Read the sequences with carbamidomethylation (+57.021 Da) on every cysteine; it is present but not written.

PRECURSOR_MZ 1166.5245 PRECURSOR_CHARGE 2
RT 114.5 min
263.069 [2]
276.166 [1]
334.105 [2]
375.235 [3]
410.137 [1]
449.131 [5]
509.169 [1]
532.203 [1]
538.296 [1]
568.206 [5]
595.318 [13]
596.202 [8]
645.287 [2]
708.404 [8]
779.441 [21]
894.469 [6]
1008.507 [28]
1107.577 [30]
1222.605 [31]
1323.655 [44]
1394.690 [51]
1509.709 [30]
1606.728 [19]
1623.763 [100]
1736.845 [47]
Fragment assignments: 276.166 [y2 +TR]; 375.235 [y3 +V]; 538.296 [y4 +Y]; 595.318 [y5 +G]; 708.404 [y6 +L]; 779.441 [y7 +A]; 894.469 [y8 +D]; 1008.507 [y9 +N]; 1107.577 [y10 +V]; 1222.605 [y11 +D]; 1323.655 [y12 +T]; 1394.690 [y13 +A]; 1509.709 [y14 +D]; 1623.763 [y15 +N]; 1736.845 [y16 +I]; 334.105 [b3 +DAM[Oxidation]]; 449.131 [b4 +D]; 596.202 [b5 +F]; 1606.728 [y15-NH3]; 532.203 [b5-CH4SO]; 645.287 [b6-CH4SO]; 568.206 [a5]; 263.069 [internal-M[Oxidation]D]; 410.137 [internal-M[Oxidation]DF]
What it could be:
* DAM[Oxidation]DFINDATDVNDALGYVTR, probability 99%
PTMs: oxidation on M3; Molecular formula: C98H150N26O38S; Precursor mass error: +0.8 ppm; Backbone bonds with an ion: 17 of 20; Source protein: Collagen alpha-1(VI) chain (COL6A1, P12109); Location: 905-925; Specificity: one end was not made by the enzyme

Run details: Source organism: Homo sapiens. Sample details: clinical group: ovarian cancer metastasis; extract: ECM enrichment, urea solubilization, trypsin digest. Proteins were digested with trypsin. Acquisition instrument: Q Exactive.